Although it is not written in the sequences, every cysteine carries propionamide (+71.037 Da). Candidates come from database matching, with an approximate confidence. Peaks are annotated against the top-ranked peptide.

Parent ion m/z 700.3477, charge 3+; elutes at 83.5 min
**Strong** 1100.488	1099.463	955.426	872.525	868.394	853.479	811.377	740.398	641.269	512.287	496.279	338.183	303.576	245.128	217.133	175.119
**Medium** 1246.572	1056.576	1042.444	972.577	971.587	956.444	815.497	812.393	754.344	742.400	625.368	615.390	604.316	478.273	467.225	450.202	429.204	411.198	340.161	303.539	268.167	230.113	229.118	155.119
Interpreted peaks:
| m/z | ion |
|---|---|
| 175.119 | y1 |
| 217.133 | a2 |
| 229.118 | LD internal |
| 245.128 | b2 |
| 268.167 | PGI internal |
| 338.183 | y2 |
| 450.202 | y3-NH3 |
| 467.225 | y3 |
| 496.279 | PGILD internal |
| 512.287 | b5 |
| 625.368 | b6 |
| 641.269 | y4 |
| 740.398 | b7 |
| 754.344 | y5 |
| 811.377 | y6 |
| 853.479 | b8 |
| 868.394 | y7 |
| 955.426 | y8 |
| 1042.444 | y9 |
Proposed sequence: PFPGILDLFGSSGGLCEYR - 0.99
Modified residues: only the fixed ones
Precursor mass error: +0.9 ppm
Intensity explained: 62%
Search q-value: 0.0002
Species: Bos taurus
Order taken from the database: P1-F2, P3-I5, F9-G10

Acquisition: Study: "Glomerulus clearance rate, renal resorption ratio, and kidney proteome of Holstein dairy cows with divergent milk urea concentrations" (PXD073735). The sample was obtained from Bos taurus. Experimental condition: strain: German Holstein; material: kidney cortex and medulla; medium: total mixed ration, 15% crude protein. Proteins were subjected to digestion with trypsin. Tandem mass spectra were obtained on Q Exactive HF.